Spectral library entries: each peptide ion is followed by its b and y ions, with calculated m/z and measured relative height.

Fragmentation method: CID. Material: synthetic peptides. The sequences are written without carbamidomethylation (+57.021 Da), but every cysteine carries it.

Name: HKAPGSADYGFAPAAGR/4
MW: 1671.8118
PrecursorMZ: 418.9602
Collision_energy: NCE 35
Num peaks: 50
133.584 1 b2^2
145.422 1 b4^3
169.103 1 b3^2
175.119 1 y1
193.440 1 b6^3
217.119 1 b7^3
232.140 2 y2
236.137 81 y5^2
246.140 1 b5^2
255.461 1 b8^3
266.161 1 b2
271.656 12 y6^2
303.178 7 y3
309.815 1 b9^3
325.174 1 b7^2
328.823 1 b10^3
337.198 1 b3
345.190 1 y7^2
374.215 9 y4
377.845 12 b11^3
382.688 1 b8^2
401.524 100 b12^3
433.875 5 b13^3
434.251 5 b4
455.233 1 y9^2
457.554 6 b14^3
464.220 1 b9^2
471.267 56 y5
481.233 3 b15^3
491.272 2 b5
492.730 20 b10^2
500.241 1 b16^3
542.305 4 y6
548.265 12 y11^2
566.265 47 b11^2
578.305 1 b6
591.781 1 y12^2
601.783 98 b12^2
620.291 1 y13^2
649.342 1 b7
650.309 1 b13^2
685.828 1 b14^2
689.373 1 y7
704.336 1 y15^2
721.347 1 b15^2
746.394 1 y8
764.369 1 b8
768.384 1 y16^2
909.458 1 y9
984.453 1 b10

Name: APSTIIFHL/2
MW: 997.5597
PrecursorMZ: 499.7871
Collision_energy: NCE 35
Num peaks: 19
169.097 11 b2
256.129 8 b3
265.160 1 y4^2
269.161 10 y2
321.702 5 y5^2
357.177 5 b4
372.226 1 y6^2
416.229 30 y3
434.240 36 b8^2
464.269 100 y8^2
470.261 18 b5
529.313 54 y4
583.345 6 b6
642.397 29 y5
730.413 4 b7
743.445 17 y6
830.477 46 y7
867.472 5 b8
927.530 2 y8

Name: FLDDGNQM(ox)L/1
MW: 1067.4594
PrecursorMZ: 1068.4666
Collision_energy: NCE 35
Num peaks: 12
376.187 3 b3
407.196 22 y3
491.214 8 b4
521.239 12 y4
548.235 4 b5
578.260 32 y5
662.278 22 b6
693.287 34 y6
790.337 93 b7
808.314 65 y7
921.398 6 y8
937.372 100 b8